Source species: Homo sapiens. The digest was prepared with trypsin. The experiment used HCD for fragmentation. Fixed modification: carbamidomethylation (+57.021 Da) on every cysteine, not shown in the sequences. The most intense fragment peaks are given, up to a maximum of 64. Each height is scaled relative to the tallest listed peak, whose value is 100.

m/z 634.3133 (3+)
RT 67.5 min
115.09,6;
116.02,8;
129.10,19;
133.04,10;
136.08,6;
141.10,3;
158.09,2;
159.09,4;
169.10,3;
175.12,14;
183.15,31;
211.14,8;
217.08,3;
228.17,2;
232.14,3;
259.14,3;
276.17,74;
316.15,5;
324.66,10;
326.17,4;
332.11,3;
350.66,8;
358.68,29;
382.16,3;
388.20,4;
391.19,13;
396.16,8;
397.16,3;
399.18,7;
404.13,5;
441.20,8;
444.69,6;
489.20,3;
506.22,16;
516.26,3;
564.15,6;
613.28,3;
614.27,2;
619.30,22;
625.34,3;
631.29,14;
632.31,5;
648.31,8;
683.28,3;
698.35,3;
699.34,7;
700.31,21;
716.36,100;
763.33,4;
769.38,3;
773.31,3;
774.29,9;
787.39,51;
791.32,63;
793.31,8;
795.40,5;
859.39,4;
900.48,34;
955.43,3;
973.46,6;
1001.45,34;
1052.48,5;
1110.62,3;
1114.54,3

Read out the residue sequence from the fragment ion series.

A precursor at m/z 634.3133 with charge 3+ means a neutral mass of 1899.918 Da.

y ladder, read from the C-terminal end, beginning with water plus a proton (19.018):
y1 175.12: +156.10 = R
y2 276.17: +101.05 = T
y3 391.19: +115.02 = D
y4 506.22: +115.03 = a mass that would fit D
y5 619.30: +113.08 = L/I
y6 716.36: +97.06 = P
y7 787.39: +71.03 = A
y8 900.48: +113.09 = L/I
y10 1110.62: +210.14 = a gap that fits L/I + P (order open)
Delta mass, final y ion to intact peptide (MH+): 790.31 = an unresolved gap

b-ion series, N-terminus onward, starting at 1.007 (a proton):
b2 228.17: +227.16 = a gap that fits K + V (order open)
b3 388.20: +160.03 = C(+57.02)
b4 516.26: +128.06 = Q
b5 631.29: +115.03 = D
b6 791.32: +160.03 = C(+57.02)
b8 1001.45: +210.13 = a gap that fits L/I + P (order open)
b9 1114.54: +113.09 = L/I

That gives <gap 227.16>CQDC<gap 210.13>LAPL<gap 115.03>DTR; these steps do not settle the rest. Mass does not tell L from I, so L stands for either.

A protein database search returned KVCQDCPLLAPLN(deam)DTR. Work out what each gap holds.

227.16: KV, 227.163 by calculation
210.13: PL, 210.137 by calculation
115.03: N(deam), 115.027 by calculation
Peptide mass: 1899.918 Da (calculated).

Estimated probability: 99%
Ion assignments:
  716.36 y6
  276.17 y2
  791.32 b6
  787.39 y7
  1001.45 b8
  900.48 y8
  358.68 y6(2+)
  619.30 y5
  506.22 y4
  631.29 b5
  175.12 y1
  391.19 y3
  133.04 immonium C(cam)
  774.29 b6-NH3
  396.16 b6(2+)
  441.20 int PLN(deam)D
  211.14 b2-NH3
  699.34 y6-NH3
  444.69 b7(2+)
  564.15 int CQDC
  973.46 a8
  316.15 b5(2+)
  404.13 int CQD
  388.20 b3
  763.33 a6
  326.17 int PLN(deam)
  169.10 int AP
  332.11 int N(deam)DT
  1114.54 b9
  141.10 int AP-CO
  217.08 int DT
  773.31 b6-H2O
  259.14 y2-NH3
  516.26 b4
  489.20 y4-NH3
  769.38 y7-H2O
  1110.62 y10
  613.28 b5-H2O
  228.17 b2
  158.09 y1-NH3